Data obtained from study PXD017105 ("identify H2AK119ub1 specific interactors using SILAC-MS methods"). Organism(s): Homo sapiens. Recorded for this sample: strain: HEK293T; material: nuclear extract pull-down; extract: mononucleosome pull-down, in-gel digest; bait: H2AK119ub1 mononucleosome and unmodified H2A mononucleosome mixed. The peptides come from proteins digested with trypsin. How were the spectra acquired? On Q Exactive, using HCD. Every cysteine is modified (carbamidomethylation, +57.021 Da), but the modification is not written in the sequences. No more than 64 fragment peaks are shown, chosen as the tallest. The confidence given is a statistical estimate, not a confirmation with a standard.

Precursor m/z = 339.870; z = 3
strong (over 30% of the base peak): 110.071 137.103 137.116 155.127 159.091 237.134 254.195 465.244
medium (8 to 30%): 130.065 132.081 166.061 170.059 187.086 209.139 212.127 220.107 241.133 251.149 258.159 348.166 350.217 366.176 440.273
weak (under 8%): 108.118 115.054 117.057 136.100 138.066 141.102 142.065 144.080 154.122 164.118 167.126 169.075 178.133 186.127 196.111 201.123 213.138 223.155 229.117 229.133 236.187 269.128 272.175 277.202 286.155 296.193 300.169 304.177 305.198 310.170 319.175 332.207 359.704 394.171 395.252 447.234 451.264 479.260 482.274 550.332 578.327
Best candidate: VHLDLWVK[Label:13C(6)15N(2)] - 99%
Mods: a heavy SILAC label on K8 | Molecular formula: C43[13C]6H76N10[15N]2O11 | Matched intensity: 64% | Cleavages seen: 6 of 7 | Protein: Nucleolar transcription factor 1 (UBTF, P17480) | Position in protein: 628-635 | Precursor neutral mass: 1016.588 Da | Order taken from the database: V1-H2
Ions assigned: 110.071 -> imm(H); 137.116 -> y1-H2O; 155.127 -> y1; 159.091 -> imm(W); 201.123 -> int LD-CO; 209.139 -> a2; 212.127 -> y3-NH3++; 223.155 -> int HL-CO; 229.117 -> int LD; 237.134 -> b2; 251.149 -> int HL; 254.195 -> y2; 258.159 -> int WV-CO; 272.175 -> int LW-CO; 286.155 -> int WV; 300.169 -> int LW; 332.207 -> b3-H2O; 350.217 -> b3; 366.176 -> int HLD; 440.273 -> y3; 447.234 -> b4-H2O; 465.244 -> b4; 479.260 -> int HLDL; 550.332 -> a5; 578.327 -> b5